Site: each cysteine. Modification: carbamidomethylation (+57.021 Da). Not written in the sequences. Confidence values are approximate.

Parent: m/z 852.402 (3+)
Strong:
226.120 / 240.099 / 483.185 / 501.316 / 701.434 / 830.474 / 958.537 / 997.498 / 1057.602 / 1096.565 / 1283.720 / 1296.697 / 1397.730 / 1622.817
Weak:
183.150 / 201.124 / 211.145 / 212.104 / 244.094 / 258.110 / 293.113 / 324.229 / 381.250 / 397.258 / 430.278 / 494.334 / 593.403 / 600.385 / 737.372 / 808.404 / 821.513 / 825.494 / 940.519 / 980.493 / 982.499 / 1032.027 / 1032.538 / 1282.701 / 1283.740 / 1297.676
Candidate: EQQDAYEFFTSLVDQLDEHLK (prob. 0.90)
Formula: C114H167N27O40; Share of listed intensity explained: 23%; Backbone bonds with an ion: 5 of 20; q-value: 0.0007; Protein's organism: Danio rerio; Observed mass: 2554.184 Da; Residues the ladder does not order: E1-Q2, Q3-F9, T10-L12, D14-E18, H19-K21
Explained peaks: 240.099 [b2-18] | 258.110 [b2] | 397.258 [y3] | 483.185 [b4-18] | 997.498 [y8] | 1096.565 [y9] | 1397.730 [y12]

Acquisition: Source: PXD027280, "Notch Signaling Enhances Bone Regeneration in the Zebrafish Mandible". Sample from Danio rerio. The sample: material: regenerating mandible tissue. Proteins were subjected to digestion with trypsin. The measurements were made on Q Exactive HF. Note that fragments of known charge are reported as if singly charged.